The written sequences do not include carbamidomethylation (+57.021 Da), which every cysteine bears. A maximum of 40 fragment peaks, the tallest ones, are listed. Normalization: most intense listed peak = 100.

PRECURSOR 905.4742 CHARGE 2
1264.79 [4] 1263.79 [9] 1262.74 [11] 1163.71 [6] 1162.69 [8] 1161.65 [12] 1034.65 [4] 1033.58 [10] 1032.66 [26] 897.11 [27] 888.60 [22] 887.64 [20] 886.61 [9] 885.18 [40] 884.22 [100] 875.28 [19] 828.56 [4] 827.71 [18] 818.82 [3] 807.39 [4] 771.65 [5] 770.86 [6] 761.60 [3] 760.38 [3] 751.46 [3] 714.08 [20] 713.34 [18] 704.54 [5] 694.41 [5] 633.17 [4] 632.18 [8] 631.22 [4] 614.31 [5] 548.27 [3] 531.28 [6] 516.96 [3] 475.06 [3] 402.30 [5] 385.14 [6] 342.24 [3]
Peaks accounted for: 402.30 -> y3 | 694.41 -> y5 | 807.39 -> y6 | 1032.66 -> y8 | 516.96 -> y8^2 | 1161.65 -> y9 | 1262.74 -> y10 | 713.34 -> y11^2 | 770.86 -> y12^2 | 827.71 -> y13^2 | 548.27 -> b4 | 886.61 -> y7-18 | 760.38 -> b6-18 | 888.60 -> b7-18 | 1033.58 -> y8 13C | 1162.69 -> y9 13C | 1263.79 -> y10 13C
Ranking:
  (carb)-LLDYTEKPLYENLR | 0.90
PTMs: carbamylation on the N-terminus
Calculated mass: 1808.9309 Da
Explained intensity: 36%
Bonds covered: 9 of 13
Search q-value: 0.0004
Measured neutral mass: 1808.934 Da

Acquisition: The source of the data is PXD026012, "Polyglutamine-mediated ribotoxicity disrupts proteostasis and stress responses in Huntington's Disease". The study's record names Homo sapiens and Mus musculus. The study asks how polyglutamine-expanded huntingtin disrupts translation, leading to ribosome pausing, collisions and eIF5A depletion in Huntington's disease models. Proteomics was done on isolated polysomes, including RNase-digested polysomes, and on detergent-resistant aggregate fractions from HD mouse brain and cultured cells. Conditions of this sample: method: CID, ion trap MS/MS peak list (MaxQuant). The sample was digested using trypsin. Low-resolution MS/MS; allow 0.5 m/z on fragment masses.